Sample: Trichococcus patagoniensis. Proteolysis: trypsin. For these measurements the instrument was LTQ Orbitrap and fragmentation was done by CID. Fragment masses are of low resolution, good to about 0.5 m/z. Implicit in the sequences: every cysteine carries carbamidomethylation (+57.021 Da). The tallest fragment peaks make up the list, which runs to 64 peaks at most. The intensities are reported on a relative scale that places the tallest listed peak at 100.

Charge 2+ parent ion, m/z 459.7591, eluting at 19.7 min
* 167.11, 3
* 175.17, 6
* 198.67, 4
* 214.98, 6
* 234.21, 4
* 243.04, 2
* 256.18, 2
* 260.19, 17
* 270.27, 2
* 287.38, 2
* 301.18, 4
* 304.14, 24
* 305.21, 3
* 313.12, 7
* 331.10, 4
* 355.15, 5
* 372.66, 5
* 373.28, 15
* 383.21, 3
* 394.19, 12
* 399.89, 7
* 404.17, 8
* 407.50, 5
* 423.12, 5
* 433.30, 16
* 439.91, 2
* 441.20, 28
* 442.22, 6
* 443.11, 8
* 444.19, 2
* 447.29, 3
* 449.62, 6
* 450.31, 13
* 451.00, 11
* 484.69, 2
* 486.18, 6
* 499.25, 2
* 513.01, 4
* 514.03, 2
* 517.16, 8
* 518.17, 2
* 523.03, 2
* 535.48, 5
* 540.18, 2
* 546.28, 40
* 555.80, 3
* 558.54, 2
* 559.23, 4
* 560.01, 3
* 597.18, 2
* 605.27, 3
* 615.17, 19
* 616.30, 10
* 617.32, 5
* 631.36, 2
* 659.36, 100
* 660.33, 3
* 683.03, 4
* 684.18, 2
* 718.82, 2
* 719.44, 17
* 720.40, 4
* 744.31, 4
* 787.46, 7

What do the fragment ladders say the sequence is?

Precursor m/z 459.7591 at 2+ works out to 917.504 Da neutral mass.

y series read C-terminus first; origin at water plus a proton (19.018):
y1 175.17: +156.15 = R
y2 304.14: +128.97 = E
y3 433.30: +129.16 = E
y4 546.28: +112.98 = L/I
y5 659.36: +113.08 = L/I
y6 787.46: +128.10 = K/Q
The gap from the last y ion to the whole peptide (MH+) is 131.05, which corresponds to M

b series, read from the N-terminus, starting from a proton (1.007):
b2 260.19: +259.18 = a mass that would fit C(+57.02) + V, or K/Q + M
b3 373.28: +113.09 = L/I
b4 486.18: +112.90 = L/I
b5 615.17: +128.99 = E
b6 744.31: +129.14 = E
Going from the last b ion to the whole peptide (MH+ minus water): 156.19 = R

Peptide: MKLLEER | calculated mass: 917.500 Da. These steps cannot tell L from I or K from Q.

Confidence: 99%
Assignments:
ion	m/z
y1	175.17
b2-NH3	243.04
b2	260.19
y2	304.14
b3-H2O	355.15
b3	373.28
y6++	394.19
y3	433.30
precursor-H2O++	451.00
b4	486.18
y4	546.28
b5	615.17
b5 isotope	616.30
y5	659.36
y5 isotope	660.33
b6	744.31
y6	787.46